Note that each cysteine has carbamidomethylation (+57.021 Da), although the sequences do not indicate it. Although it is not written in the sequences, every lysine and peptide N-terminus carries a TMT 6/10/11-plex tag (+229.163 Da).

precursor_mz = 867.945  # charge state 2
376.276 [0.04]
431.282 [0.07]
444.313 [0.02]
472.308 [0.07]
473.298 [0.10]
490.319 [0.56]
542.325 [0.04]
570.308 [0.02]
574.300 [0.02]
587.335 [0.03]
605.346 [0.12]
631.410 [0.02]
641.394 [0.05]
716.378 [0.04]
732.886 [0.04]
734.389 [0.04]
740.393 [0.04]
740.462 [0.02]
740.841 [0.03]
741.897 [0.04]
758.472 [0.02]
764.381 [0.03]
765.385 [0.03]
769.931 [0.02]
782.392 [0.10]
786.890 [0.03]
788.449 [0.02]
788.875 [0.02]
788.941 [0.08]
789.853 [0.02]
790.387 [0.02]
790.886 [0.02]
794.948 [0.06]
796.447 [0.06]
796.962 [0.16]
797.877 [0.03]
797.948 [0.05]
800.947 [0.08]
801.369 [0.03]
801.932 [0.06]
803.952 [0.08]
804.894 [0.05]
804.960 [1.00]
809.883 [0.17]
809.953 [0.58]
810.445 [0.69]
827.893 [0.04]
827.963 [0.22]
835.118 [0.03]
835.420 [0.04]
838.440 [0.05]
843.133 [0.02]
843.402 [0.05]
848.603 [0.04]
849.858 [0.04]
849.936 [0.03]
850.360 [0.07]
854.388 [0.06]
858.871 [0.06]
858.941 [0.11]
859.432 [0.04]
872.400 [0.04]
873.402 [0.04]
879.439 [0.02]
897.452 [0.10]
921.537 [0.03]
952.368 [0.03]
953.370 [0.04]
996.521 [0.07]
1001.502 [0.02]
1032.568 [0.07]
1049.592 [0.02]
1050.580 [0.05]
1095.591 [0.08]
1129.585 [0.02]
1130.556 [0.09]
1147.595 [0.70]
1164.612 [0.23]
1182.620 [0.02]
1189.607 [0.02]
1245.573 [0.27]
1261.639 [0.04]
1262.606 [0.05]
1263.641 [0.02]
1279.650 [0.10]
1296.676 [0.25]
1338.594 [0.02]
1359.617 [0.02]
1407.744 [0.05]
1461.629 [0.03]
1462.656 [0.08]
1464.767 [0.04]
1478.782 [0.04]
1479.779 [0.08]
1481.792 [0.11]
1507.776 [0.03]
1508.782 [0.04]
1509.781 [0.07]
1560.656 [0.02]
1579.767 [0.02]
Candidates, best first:
1. SRS[+79.9663]VVYEDNK	about even
2. S[+79.9663]RSVVYEDNK	about even
From protein: Kinase (PF3D7_1316100, Q8IEF3) | Protein's organism: Plasmodium falciparum | Neutral mass: 1733.875 Da
Peak labels (top candidate): 376.28 y1, 472.31 y2-H2O, 490.32 y2, 542.33 b3-H3PO4, 574.30 b8-H3PO4++, 587.34 y3-H2O, 605.35 y3, 641.39 b4-H3PO4, 716.38 y4-H2O, 734.39 y4, 740.46 b5-H3PO4, 810.45 a5, 838.44 b5, 858.94 precursor-H2O++, 859.43 precursor-NH3++, 879.44 y5-H2O, 897.45 y5, 996.52 y6, 1001.50 b6, 1032.57 b7-H3PO4, 1095.59 y7, 1130.56 b7, 1147.60 b8-H3PO4, 1164.61 y8-H3PO4, 1245.57 b8, 1261.64 b9-H3PO4, 1359.62 b9

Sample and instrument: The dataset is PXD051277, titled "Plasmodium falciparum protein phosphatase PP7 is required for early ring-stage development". Species sampled: Plasmodium falciparum 3D7. Experimental condition: strain: 3D7 DiCre PP7-HA:loxP; material: schizonts (saponin-lysed parasite pellet); medium: RPMI 1640 with Albumax II in human erythrocytes; extract: SMOAC phosphopeptide enrichment, basic reversed-phase fractionation; tmt channels: vehicle (DMSO) vs rapamycin-induced PP7 disruption, 5 each; fraction: fraction 4. Digestion: trypsin. Mass spectrometer Orbitrap Eclipse, fragmentation CID.